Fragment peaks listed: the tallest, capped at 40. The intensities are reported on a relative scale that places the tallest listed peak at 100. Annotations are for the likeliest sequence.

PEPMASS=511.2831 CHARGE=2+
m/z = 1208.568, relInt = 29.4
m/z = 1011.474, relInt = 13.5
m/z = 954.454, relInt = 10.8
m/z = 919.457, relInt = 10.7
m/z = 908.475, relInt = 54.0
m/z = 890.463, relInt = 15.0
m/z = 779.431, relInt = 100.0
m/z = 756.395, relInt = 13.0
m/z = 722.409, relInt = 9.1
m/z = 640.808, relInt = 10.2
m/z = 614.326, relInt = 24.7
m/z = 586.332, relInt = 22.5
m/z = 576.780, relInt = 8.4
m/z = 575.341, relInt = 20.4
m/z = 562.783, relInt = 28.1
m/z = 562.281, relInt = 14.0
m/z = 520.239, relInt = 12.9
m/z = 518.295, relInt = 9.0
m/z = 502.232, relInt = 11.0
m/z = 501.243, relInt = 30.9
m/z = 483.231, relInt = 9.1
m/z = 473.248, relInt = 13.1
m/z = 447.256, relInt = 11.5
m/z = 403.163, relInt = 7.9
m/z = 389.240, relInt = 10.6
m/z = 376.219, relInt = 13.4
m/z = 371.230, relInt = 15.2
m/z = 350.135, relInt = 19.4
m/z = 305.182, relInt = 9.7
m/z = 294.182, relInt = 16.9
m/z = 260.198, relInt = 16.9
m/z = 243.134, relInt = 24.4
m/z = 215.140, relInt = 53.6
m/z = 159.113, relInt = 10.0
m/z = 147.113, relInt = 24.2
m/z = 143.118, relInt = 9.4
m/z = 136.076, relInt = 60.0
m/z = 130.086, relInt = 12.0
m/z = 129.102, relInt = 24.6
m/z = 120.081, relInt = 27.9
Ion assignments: immonium F at 120.081; y_1-H2O at 129.102; y_1-NH3 at 130.086; y_1 at 147.113; a_2 at 215.140; b_2 at 243.134; y_2 at 260.198; y_3-H2O at 371.230; y_3 at 389.240; y_5 at 575.341; y_6 at 722.409; y_7 at 779.431; y_8-H2O at 890.463; y_8 at 908.475
ID: IEGFSVELK, probability 99%
PTMs: none; Molecular formula: C47H76N10O15; Theoretical neutral mass: 1020.5492 Da; Precursor mass error: +2.4 ppm
Further peaks fit a co-eluting peptide: NRETIYADYIFK/3 at m/z 511.60, with y_2 at 294.182; b_4 at 501.243; b_5 at 614.326; y_6 at 756.395; y_7 at 919.457

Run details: The sample: organism: Treponema phagedenis; material: cell pellet. Proteins were subjected to digestion with trypsin. The peptides were measured on Q Exactive.